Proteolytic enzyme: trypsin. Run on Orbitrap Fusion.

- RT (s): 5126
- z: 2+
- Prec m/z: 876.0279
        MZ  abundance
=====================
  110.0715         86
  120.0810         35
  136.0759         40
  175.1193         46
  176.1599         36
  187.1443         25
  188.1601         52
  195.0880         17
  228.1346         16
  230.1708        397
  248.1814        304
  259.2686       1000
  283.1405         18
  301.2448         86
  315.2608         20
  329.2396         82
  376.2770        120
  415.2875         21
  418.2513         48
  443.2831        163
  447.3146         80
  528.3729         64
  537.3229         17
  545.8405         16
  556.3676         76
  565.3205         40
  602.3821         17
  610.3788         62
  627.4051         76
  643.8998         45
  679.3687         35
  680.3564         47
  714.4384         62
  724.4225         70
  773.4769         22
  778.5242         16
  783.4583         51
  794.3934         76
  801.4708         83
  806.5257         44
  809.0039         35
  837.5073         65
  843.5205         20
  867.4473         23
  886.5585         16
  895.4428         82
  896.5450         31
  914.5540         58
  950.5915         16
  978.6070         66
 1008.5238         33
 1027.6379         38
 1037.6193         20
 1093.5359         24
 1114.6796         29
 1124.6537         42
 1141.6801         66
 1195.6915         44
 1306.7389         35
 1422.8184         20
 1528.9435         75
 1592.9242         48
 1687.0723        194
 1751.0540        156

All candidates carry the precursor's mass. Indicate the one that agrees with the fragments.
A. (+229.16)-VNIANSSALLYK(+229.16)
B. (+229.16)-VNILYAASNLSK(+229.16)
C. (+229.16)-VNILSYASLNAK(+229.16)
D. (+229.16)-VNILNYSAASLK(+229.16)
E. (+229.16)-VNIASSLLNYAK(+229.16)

Answer: E ((+229.16)-VNIASSLLNYAK(+229.16)). Ion types: b and y; matched: 8 for A, 6 for B, 7 for C, 6 for D and 19 for E.

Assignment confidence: near certain
Peak labels:
mz,ion
376.2770,y1+
447.3146,y2+
610.3788,y3+
724.4225,y4+
837.5073,y5+
950.5915,y6+
1037.6193,y7+
1124.6537,y8+
1195.6915,y9+
1422.8184,y11+
329.2396,b1+
443.2831,b2+
556.3676,b3+
627.4051,b4+
714.4384,b5+
801.4708,b6+
914.5540,b7+
1027.6379,b8+
1141.6801,b9+
783.4583,b6-H2O+
896.5450,b7-H2O+
301.2448,a1+
415.2875,a2+
528.3729,a3+
773.4769,a6+
886.5585,a7+
1751.0540,precursor+
136.0759,immonium Y
230.1708,intact tag